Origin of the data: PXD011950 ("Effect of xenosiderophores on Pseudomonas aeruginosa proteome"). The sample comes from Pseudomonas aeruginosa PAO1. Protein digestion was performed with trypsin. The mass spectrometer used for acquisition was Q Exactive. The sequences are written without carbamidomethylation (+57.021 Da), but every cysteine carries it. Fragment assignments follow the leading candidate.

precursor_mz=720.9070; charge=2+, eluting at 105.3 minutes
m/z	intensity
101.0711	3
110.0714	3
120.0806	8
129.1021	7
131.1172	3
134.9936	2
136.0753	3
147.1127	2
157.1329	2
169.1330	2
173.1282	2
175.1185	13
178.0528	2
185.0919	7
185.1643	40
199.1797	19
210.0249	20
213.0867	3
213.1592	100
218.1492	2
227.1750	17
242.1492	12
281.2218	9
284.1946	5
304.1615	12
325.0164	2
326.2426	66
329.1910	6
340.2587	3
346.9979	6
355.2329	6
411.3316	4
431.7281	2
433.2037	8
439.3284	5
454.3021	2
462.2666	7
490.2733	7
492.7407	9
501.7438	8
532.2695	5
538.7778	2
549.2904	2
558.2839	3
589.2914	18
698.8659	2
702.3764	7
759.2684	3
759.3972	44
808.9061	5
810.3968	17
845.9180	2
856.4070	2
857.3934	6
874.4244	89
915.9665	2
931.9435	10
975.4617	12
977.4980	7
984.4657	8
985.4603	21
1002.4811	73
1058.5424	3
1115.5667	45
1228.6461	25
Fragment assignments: y1 175.1185, y2 304.1615, y3 433.2037, y4 532.2695, y5 589.2914, y6 702.3764, y7 759.3972, y8 874.4244, y9 1002.4811, y9(2+) 501.7438, y10 1115.5667, y10(2+) 558.2839, y11 1228.6461, b2 213.1592, b3 326.2426, b4 439.3284, y8-18 856.4070, y8-17 857.3934, y9-18 984.4657, y9-17 985.4603, y9-18(2+) 492.7407, a2 185.1643, a4 411.3316, int. LL-28 199.1797, int. LL 227.1750, int. LQ 242.1492, int. LLL 340.2587, int. LLQ 355.2329, immonium Q 101.0711
Top candidate: VLLLQN(deam)GLGVEER, probability 0.99
Modified residues: deamidation on N6
Mass error: +0.7 ppm
Order not shown by the fragments: V1-L2